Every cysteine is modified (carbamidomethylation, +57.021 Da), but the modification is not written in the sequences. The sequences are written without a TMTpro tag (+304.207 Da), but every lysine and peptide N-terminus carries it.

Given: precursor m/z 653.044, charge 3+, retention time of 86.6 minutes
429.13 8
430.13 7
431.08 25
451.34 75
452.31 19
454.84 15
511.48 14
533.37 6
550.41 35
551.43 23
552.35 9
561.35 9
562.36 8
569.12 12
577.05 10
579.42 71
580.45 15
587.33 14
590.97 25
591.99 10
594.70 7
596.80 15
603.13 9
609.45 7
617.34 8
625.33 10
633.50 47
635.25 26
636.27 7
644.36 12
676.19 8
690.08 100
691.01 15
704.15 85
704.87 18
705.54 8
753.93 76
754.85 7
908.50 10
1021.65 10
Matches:
- EVEFVLDEIQK (prob. 99%)
PTMs: only the fixed ones
Intensity explained: 64%
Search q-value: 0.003
Source protein: Attractin-like protein 1 (ATRNL1, Q5VV63)
Measured neutral mass: 1956.110 Da
Matched peaks:
429.13 8 unassigned
430.13 7 unassigned
431.08 25 unassigned
451.34 75 y1
452.31 19 y1 13C
454.84 15 b5++
511.48 14 b6++
533.37 6 b2
550.41 35 unassigned
551.43 23 unassigned
552.35 9 unassigned
561.35 9 y2-H2O
562.36 8 unassigned
569.12 12 b7++
577.05 10 unassigned
579.42 71 y2
580.45 15 y2 13C
587.33 14 unassigned
590.97 25 unassigned
591.99 10 unassigned
594.70 7 unassigned
596.80 15 unassigned
603.13 9 unassigned
609.45 7 unassigned
617.34 8 unassigned
625.33 10 unassigned
633.50 47 b8++
635.25 26 unassigned
636.27 7 unassigned
644.36 12 b3-H2O
676.19 8 unassigned
690.08 100 b9++
691.01 15 unassigned
704.15 85 y9-H2O++
704.87 18 unassigned
705.54 8 unassigned
753.93 76 b10++
754.85 7 unassigned
908.50 10 b5
1021.65 10 b6

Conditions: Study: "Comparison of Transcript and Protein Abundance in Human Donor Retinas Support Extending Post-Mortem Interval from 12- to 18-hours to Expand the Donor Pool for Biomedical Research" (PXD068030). Material from Homo sapiens was analysed. The sample: material: retina (macular punch inferior to fovea); mixed in multiplex: post-mortem interval 12 h and 18 h, 7 donors; fraction: high pH fraction 23% acetonitrile. Protease for the digest: trypsin. The instrument in this experiment was Orbitrap Eclipse; ions were fragmented by CID. Expect fragment mass errors of up to 0.5 m/z.